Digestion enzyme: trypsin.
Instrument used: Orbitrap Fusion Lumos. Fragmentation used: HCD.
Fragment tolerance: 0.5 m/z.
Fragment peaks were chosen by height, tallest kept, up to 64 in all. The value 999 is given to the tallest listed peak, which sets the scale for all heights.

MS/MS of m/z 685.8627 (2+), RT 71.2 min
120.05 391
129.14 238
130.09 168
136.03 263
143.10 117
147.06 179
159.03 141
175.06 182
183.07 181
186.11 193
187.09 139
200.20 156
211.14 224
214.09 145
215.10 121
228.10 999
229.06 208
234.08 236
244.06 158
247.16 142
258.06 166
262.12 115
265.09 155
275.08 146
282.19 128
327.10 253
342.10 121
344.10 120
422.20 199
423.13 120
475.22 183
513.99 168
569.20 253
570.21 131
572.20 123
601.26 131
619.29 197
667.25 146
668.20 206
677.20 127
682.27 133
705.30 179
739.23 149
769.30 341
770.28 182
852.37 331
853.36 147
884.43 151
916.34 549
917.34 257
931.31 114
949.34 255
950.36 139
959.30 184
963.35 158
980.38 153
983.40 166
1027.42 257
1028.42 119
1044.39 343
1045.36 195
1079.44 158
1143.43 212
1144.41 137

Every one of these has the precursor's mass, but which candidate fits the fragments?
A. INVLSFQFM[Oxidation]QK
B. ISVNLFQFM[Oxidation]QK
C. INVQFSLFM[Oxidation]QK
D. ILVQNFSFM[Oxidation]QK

Chosen: C (INVQFSLFM[Oxidation]QK). Matched b and y fragment ions: 12 for A, 6 for B, 14 for C and 8 for D.

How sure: almost certain, 99%
Peak identities:
ion	m/z
b(2)+	228.10
y(7)+	916.34
imm(F)	120.05
y(8)+	1044.39
y(6)+	769.30
y(7)+ iso1	917.34
y(8)-NH3+	1027.42
b(8)+	949.34
b(3)+	327.10
y(4)+	569.20
y(9)+	1143.43
y(3)+	422.20
y(8)+ iso1	1045.36
y(6)+ iso1	770.28
y(1)+	147.06
y(2)-NH3+	258.06
b(9)-NH3+	1079.44
y(2)+	275.08
b(8)+ iso1	950.36
y(9)+ iso1	1144.41
y(5)+	682.27
y(9)++	572.20
y(8)-NH3+ iso1	1028.42
b(8)-H2O+	931.31